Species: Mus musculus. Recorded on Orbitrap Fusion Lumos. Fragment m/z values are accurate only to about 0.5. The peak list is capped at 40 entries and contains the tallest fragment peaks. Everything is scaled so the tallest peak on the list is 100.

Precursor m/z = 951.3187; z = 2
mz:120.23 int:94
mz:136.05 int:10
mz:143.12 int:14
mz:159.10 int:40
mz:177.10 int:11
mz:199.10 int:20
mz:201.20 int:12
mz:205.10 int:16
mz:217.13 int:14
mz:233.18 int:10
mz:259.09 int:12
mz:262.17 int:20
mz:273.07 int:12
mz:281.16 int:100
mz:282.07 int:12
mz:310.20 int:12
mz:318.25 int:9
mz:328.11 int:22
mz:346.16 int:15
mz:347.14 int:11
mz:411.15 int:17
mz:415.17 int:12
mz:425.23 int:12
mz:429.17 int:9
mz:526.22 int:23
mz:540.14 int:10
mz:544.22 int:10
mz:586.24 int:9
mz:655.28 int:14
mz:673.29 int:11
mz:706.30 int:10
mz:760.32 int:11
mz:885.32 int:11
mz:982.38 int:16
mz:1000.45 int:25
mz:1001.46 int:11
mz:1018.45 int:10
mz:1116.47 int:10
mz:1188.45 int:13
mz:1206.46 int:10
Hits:
1. EESEES[Phospho]DDDMGFGLFD: high
2. EES[Phospho]EESDDDMGFGLFD: very low
The fragments leave the site open.
Chemical formula: C75H105N16O38PS
Monoisotopic mass: 1900.6234 Da
Backbone bonds with an ion: 4 of 15
Protein: Large ribosomal subunit protein P2 (Rplp2, P99027)
Organism: Mus musculus
Peak identities under the best match:
- F immonium, 120.23
- b2, 259.09
- y2, 281.16
- a3, 318.25
- b3-H2O, 328.11
- b3, 346.16
- b5-H2O, 586.24
- y6, 655.28
- b6-H3PO4, 673.29
- b9-H3PO4, 1018.45
- b11-H3PO4, 1206.46